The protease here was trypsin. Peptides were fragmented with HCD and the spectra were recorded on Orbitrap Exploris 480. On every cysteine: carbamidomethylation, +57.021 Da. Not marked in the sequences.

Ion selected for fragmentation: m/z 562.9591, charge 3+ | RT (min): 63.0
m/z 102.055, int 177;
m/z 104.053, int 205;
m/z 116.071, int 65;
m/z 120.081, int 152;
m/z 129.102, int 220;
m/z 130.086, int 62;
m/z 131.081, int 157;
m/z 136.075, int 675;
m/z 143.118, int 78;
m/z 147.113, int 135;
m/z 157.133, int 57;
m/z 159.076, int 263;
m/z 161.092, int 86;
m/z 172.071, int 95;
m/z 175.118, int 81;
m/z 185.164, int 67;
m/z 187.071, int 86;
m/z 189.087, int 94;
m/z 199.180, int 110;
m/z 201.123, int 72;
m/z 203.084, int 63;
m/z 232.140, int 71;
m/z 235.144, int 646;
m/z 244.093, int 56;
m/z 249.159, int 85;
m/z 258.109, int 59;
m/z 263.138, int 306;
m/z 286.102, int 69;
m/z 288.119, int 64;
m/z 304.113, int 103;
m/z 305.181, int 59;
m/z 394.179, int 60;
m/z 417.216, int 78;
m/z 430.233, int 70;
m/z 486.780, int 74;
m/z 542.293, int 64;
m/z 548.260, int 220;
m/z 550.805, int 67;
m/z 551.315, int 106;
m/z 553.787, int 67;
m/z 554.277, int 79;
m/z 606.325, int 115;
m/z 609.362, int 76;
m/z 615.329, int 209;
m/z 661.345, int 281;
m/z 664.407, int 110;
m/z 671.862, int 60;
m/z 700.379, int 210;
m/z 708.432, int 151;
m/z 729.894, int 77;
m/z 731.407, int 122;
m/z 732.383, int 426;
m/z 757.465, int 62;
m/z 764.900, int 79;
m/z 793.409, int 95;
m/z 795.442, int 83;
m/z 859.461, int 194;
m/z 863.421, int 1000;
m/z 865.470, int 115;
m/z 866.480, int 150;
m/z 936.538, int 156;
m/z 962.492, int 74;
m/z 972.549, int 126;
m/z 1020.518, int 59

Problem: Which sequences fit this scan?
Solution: TGEGIEQIQEELKGR - near certain

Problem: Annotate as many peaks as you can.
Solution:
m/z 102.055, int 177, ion imm E;
m/z 104.053, int 205, ion none;
m/z 116.071, int 65, ion none;
m/z 120.081, int 152, ion none;
m/z 129.102, int 220, ion none;
m/z 130.086, int 62, ion none;
m/z 131.081, int 157, ion a2;
m/z 136.075, int 675, ion none;
m/z 143.118, int 78, ion none;
m/z 147.113, int 135, ion none;
m/z 157.133, int 57, ion none;
m/z 159.076, int 263, ion b2;
m/z 161.092, int 86, ion none;
m/z 172.071, int 95, ion none;
m/z 175.118, int 81, ion y1;
m/z 185.164, int 67, ion none;
m/z 187.071, int 86, ion none;
m/z 189.087, int 94, ion none;
m/z 199.180, int 110, ion none;
m/z 201.123, int 72, ion none;
m/z 203.084, int 63, ion none;
m/z 232.140, int 71, ion y2;
m/z 235.144, int 646, ion none;
m/z 244.093, int 56, ion int. GEG;
m/z 249.159, int 85, ion none;
m/z 258.109, int 59, ion none;
m/z 263.138, int 306, ion none;
m/z 286.102, int 69, ion none;
m/z 288.119, int 64, ion b3;
m/z 304.113, int 103, ion none;
m/z 305.181, int 59, ion none;
m/z 394.179, int 60, ion none;
m/z 417.216, int 78, ion none;
m/z 430.233, int 70, ion y7²⁺;
m/z 486.780, int 74, ion y8²⁺;
m/z 542.293, int 64, ion y9-NH3²⁺;
m/z 548.260, int 220, ion none;
m/z 550.805, int 67, ion y9²⁺;
m/z 551.315, int 106, ion none;
m/z 553.787, int 67, ion none;
m/z 554.277, int 79, ion none;
m/z 606.325, int 115, ion y10-H2O²⁺;
m/z 609.362, int 76, ion none;
m/z 615.329, int 209, ion y10²⁺;
m/z 661.345, int 281, ion none;
m/z 664.407, int 110, ion none;
m/z 671.862, int 60, ion y11²⁺;
m/z 700.379, int 210, ion y12²⁺;
m/z 708.432, int 151, ion none;
m/z 729.894, int 77, ion none;
m/z 731.407, int 122, ion y6;
m/z 732.383, int 426, ion none;
m/z 757.465, int 62, ion none;
m/z 764.900, int 79, ion y13²⁺;
m/z 793.409, int 95, ion y14²⁺;
m/z 795.442, int 83, ion none;
m/z 859.461, int 194, ion y7;
m/z 863.421, int 1000, ion none;
m/z 865.470, int 115, ion none;
m/z 866.480, int 150, ion none;
m/z 936.538, int 156, ion none;
m/z 962.492, int 74, ion none;
m/z 972.549, int 126, ion y8;
m/z 1020.518, int 59, ion none
Probably mixed in: NGSAMLFVSAK, charge 2, m/z 562.79; its peaks: 147.113 is y1 | 172.071 is b2 | 305.181 is y3 | 551.315 is y5 | 795.442 is y7 | 866.480 is y8